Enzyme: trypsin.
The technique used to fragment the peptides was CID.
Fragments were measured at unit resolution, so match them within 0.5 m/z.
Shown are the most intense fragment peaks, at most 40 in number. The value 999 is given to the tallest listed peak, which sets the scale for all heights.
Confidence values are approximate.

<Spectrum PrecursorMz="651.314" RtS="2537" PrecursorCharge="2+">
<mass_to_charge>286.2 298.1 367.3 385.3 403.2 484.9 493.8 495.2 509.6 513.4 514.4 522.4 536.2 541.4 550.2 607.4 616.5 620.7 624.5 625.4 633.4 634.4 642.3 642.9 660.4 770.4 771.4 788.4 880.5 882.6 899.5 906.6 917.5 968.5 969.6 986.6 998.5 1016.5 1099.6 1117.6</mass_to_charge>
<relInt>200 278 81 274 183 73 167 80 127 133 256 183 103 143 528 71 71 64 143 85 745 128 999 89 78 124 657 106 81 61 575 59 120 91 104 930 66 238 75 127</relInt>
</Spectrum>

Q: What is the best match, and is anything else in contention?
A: DSLSQEQEVTR[+10.0083] (0.99)

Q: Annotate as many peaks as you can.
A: 286.2: y2, 385.3: y3, 514.4: y4, 771.4: y6, 899.5: y7, 986.6: y8, 493.8: y8(2+), 550.2: y9(2+), 403.2: b4, 660.4: b6, 788.4: b7, 917.5: b8, 1016.5: b9, 1117.6: b10, 367.3: y3-18, 882.6: y7-17, 968.5: y8-18, 969.6: y8-17, 484.9: y8-18(2+), 541.4: y9-18(2+), 513.4: b5-18, 770.4: b7-18, 998.5: b9-18

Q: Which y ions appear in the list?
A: y2, y3, y4, y6, y7, y8 and y9.

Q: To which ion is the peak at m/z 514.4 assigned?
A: The peak at m/z 514.4 is the ion y4, which here means the last 4 residues (EVTR), charge 1+.

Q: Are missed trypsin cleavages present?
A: None were missed.